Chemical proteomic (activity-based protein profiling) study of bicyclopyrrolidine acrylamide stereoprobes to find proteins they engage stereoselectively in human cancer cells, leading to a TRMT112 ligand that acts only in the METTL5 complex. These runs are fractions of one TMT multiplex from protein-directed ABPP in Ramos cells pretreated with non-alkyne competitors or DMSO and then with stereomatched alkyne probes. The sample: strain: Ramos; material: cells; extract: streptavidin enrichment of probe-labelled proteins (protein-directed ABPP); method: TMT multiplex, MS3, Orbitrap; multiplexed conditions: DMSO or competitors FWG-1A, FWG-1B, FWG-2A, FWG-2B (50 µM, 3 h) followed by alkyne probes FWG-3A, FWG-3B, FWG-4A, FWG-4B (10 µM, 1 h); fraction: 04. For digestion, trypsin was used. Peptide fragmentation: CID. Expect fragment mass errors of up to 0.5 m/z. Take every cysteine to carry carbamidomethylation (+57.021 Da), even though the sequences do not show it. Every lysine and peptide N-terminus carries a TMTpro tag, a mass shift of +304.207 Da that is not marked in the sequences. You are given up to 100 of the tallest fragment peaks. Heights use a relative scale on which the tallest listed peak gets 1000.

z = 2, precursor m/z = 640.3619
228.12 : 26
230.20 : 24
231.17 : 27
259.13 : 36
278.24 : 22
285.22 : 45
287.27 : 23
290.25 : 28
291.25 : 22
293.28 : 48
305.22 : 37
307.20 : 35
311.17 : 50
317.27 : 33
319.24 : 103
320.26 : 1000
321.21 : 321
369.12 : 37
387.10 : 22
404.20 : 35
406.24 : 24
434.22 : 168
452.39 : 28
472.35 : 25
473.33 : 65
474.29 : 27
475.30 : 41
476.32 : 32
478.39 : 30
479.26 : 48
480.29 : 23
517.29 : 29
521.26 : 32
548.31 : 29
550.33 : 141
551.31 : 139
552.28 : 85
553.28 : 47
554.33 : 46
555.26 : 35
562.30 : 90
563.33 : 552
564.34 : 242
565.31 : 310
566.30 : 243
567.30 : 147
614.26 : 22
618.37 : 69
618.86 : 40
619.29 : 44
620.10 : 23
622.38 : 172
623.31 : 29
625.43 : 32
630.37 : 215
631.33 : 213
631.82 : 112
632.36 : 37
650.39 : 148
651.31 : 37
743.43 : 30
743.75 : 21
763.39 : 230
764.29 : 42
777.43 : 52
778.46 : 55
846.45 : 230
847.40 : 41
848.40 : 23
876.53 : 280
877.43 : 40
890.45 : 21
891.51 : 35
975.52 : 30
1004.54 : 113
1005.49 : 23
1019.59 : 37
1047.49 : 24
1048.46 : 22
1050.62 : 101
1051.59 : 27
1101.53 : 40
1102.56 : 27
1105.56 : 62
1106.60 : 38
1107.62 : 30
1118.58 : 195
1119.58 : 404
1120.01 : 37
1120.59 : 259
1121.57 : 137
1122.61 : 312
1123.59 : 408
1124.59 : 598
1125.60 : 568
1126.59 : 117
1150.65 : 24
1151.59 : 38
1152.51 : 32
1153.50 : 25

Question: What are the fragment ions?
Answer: 404.20 = y3 +QTR | 517.29 = y4 +I | 630.37 = y5 +L | 846.45 = y7 +SE | 434.22 = b1 +E | 521.26 = b2 +S | 650.39 = b3 +E | 763.39 = b4 +L | 876.53 = b5 +I | 1004.54 = b6 +Q | 1105.56 = b7 +T | 406.24 = a1 | 622.38 = a3 | 651.31 = b3 isotope | 764.29 = b4 isotope | 847.40 = y7 isotope | 877.43 = b5 isotope | 1005.49 = b6 isotope | 1106.60 = b7 isotope

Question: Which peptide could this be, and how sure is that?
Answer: ESELIQTR (0.95)

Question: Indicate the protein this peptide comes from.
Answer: Zinc finger protein Aiolos (IKZF3, Q9UKT9), residues 295 to 302 (shared; other genes: 1).

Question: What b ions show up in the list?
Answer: b1, b2, b3, b4, b5, b6 and b7.